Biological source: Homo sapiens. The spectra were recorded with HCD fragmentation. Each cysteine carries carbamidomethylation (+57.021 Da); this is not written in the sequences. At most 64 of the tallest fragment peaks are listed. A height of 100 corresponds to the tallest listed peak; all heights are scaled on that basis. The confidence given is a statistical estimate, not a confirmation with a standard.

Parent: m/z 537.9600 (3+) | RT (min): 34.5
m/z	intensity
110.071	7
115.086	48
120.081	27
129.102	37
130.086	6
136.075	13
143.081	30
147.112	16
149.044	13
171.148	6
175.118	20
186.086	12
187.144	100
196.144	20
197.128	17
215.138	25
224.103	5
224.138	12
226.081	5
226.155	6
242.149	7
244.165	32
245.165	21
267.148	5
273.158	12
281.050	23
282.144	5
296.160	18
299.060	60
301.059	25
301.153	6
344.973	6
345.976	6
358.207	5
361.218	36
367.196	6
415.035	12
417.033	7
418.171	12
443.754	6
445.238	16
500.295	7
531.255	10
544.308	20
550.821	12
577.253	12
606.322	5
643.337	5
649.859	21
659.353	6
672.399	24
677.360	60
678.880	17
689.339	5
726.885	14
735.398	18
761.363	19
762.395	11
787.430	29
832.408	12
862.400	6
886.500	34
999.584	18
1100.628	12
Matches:
* AANGPTTLVDKVSNPK [99%]
Mods: none
Calculated mass: 1610.8628 Da
Precursor mass error: -2.9 ppm
Backbone bonds with an ion: 12 of 15
Protein match: Nuclear pore complex protein Nup50 (NUP50, Q9UKX7)
Taxon: Homo sapiens
Observed mass: 1610.858 Da
Order taken from the database: N3-G4, P5-T6
Peak identities:
115.09	a2+
129.10	y1-H2O+
130.09	y1-NH3+
143.08	b2+
147.11	y1+
226.16	y2-H2O+
244.17	y2+
358.21	y3+
443.75	y8++
445.24	y4+
500.30	y9++
544.31	y5+
550.82	y10++
649.86	y12++
672.40	y6+
726.89	y14-NH3++
735.40	y14++
762.40	y15-NH3++
787.43	y7+
886.50	y8+
999.58	y9+
1100.63	y10+